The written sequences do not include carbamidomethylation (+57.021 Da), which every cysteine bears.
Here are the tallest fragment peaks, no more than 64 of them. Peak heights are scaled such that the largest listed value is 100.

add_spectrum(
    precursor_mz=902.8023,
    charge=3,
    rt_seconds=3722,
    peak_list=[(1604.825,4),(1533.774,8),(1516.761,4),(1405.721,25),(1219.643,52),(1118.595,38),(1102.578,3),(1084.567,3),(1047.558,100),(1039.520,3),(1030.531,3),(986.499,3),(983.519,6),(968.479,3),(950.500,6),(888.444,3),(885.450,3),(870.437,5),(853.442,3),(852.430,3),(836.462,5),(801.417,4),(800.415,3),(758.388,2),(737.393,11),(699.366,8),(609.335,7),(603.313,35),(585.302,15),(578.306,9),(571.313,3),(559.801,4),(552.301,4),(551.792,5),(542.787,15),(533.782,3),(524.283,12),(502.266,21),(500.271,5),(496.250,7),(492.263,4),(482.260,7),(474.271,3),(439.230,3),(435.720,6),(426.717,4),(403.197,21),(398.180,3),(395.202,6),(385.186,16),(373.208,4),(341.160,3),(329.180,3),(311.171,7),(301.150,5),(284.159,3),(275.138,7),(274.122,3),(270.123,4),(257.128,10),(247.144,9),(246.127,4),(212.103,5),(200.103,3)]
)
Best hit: [Delta:H(2)C(2)]-FTQVTPTSLTAQWTAPNVQLTGYR (confidence 0.85)
PTMs: an acetaldehyde adduct on the N-terminus; Calculated monoisotopic mass: 2705.3813 Da; Mass error: +1.4 ppm; Share of listed intensity explained: 83%; Backbone bonds with an ion: 19 of 23; Measured neutral mass: 2705.385 Da
Assignments: AQ internal = 200.103, PN internal = 212.103, a2+ = 247.144, b2-H2O+ = 257.128, b2+ = 275.138, TAQ internal = 301.150, PNV internal = 311.171, TQV internal = 329.180, SLTA internal = 373.208, b3-H2O+ = 385.186, y3+ = 395.202, b3+ = 403.197, PNVQ internal = 439.230, a4+ = 474.271, y4+ = 496.250, PTSLT internal = 500.271, b4+ = 502.266, y9++ = 524.283, y10++ = 559.801, b5-H2O+ = 585.302, b5+ = 603.313, y5+ = 609.335, y6+ = 737.393, y13-H2O++ = 758.388, b7+ = 801.417, y7+ = 836.462, y15++ = 853.442, b8-H2O+ = 870.437, b8+ = 888.444, y8+ = 950.500, b9-H2O+ = 983.519, y9-NH3+ = 1030.531, y9+ = 1047.558, b10-H2O+ = 1084.567, b10+ = 1102.578, y10+ = 1118.595, y11+ = 1219.643, y12+ = 1405.721, y13-NH3+ = 1516.761, y13+ = 1533.774, y14+ = 1604.825

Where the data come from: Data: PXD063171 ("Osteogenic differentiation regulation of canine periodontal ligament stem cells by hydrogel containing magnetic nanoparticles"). The sample is from Canis lupus lupus. Protein cleavage by trypsin. Spectra were acquired on Q Exactive.